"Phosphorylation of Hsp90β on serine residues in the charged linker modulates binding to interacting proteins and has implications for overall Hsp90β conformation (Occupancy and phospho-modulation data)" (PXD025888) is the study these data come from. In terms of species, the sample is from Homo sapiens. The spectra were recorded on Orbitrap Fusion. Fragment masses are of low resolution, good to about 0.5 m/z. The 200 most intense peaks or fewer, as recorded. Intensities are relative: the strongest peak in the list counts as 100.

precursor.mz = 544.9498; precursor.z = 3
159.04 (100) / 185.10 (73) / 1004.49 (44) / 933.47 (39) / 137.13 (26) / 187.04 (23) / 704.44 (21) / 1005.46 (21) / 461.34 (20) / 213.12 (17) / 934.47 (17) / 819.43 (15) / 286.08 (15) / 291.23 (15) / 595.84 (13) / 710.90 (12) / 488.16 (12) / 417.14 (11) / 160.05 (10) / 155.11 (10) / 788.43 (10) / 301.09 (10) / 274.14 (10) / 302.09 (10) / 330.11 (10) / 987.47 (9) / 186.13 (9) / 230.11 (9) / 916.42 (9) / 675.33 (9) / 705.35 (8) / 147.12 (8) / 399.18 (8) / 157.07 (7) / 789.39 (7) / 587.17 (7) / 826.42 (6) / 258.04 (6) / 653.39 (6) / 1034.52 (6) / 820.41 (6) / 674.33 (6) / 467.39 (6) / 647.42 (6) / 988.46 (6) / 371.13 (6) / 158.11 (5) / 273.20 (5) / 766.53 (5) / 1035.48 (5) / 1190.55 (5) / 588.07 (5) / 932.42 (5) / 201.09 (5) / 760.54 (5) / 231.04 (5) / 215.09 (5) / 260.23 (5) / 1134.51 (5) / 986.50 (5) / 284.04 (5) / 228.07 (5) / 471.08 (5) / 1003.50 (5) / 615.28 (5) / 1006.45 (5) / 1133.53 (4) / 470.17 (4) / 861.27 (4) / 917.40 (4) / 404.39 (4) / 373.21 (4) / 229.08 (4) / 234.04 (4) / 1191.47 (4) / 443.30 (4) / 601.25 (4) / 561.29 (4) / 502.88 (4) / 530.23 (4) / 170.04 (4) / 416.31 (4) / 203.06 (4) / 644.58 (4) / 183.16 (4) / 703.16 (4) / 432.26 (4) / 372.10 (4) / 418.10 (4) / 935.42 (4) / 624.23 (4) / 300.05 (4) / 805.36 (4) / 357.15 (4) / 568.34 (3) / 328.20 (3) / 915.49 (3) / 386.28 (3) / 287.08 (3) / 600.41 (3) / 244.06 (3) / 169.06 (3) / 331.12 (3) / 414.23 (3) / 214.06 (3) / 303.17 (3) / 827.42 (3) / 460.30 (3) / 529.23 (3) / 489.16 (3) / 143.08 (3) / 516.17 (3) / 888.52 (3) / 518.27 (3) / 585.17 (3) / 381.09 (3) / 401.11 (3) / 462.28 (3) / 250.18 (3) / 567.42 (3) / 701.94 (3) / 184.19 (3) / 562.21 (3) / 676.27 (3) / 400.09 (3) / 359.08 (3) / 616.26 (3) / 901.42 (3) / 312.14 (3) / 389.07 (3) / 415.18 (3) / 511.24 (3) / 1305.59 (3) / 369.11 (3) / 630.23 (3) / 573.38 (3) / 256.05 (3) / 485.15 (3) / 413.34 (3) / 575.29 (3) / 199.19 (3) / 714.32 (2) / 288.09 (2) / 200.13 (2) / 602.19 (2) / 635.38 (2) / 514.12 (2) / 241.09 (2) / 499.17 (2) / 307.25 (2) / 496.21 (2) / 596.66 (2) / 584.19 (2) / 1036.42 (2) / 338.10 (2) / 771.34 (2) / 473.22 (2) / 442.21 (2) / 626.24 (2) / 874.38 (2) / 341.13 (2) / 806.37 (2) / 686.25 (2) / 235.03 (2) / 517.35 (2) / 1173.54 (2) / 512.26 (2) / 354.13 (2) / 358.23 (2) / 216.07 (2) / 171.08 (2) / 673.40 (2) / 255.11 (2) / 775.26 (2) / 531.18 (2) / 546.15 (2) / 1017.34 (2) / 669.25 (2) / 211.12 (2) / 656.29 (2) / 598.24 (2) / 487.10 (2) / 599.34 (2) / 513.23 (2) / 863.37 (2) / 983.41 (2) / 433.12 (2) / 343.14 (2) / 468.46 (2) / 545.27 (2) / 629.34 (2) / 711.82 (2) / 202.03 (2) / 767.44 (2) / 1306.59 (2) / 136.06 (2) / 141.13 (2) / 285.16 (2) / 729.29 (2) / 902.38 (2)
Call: IVDDWANDGWGLK(+8)K(+8) - 0.99
Theoretical neutral mass: 1631.8279 Da
Mass error: -0.2 ppm
Cleavages seen: 12 of 13
Protein match: Calnexin (CANX, P27824)
Position in protein: 446-459
Explained peaks:
137.13  y1-H2O
155.11  y1
159.04  imm W
185.10  a2
213.12  b2
274.14  y2-NH3 or y7^3
291.23  y2
328.20  b3
404.39  y3
461.34  y4
462.28  y4 M+1
595.84  y10^2
647.42  y5
704.44  y6
705.35  y6 M+1
710.90  y12^2
819.43  y7
820.41  y7 M+1
916.42  y8-NH3
917.40  y8-NH3 M+1
933.47  y8
934.47  y8 M+1
987.47  y9-NH3
988.46  y9-NH3 M+1
1004.49  y9
1005.46  y9 M+1
1305.59  y11
1306.59  y11 M+1